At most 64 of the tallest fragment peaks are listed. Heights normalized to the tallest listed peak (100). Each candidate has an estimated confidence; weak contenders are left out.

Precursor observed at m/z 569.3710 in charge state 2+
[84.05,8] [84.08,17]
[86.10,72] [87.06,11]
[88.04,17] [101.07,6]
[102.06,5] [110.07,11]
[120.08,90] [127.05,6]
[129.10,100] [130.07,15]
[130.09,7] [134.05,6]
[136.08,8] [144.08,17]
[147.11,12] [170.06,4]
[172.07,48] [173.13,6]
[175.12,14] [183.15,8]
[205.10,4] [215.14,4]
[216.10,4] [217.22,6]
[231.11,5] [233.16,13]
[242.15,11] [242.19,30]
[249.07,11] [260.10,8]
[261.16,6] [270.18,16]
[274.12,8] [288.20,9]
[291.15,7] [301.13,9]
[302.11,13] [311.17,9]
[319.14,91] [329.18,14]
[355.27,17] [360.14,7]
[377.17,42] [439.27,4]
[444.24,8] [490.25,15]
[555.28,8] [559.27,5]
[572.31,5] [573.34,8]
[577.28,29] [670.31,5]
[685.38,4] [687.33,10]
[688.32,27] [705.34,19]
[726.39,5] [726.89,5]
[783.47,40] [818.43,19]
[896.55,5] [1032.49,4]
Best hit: IKIPIPTSLR - fairly confident
Calculated monoisotopic mass: 1136.7281 Da
Precursor mass error: -0.6 ppm
Explained intensity: 20%
Backbone bonds with an ion: 5 of 9
Protein match: Large ribosomal subunit protein uL14m (Mrpl14, Q9D1I6)
Species: Mus musculus
Stretches of unproven order: I1-K2, P4-I5, P6-S8
Fragment ions: 84.08 [Imm-K-NH3] | 86.10 [Imm-L/I] | 175.12 [y1] | 242.19 [b2] | 288.20 [y2] | 355.27 [b3] | 573.34 [y5] | 783.47 [y7] | 896.55 [y8]

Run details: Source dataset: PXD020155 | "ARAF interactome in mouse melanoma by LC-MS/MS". Sampled organism(s): Mus musculus. Conditions of this sample: strain: NRAS-mutated mouse melanoma cells; material: cultured melanoma cells; medium: HAM F-12 with 10% fetal bovine serum; extract: anti-ARAF immunoprecipitation, on-bead tryptic digest. Proteolysis was carried out with trypsin. The instrument in this experiment was Q Exactive HF-X; ions were fragmented by HCD.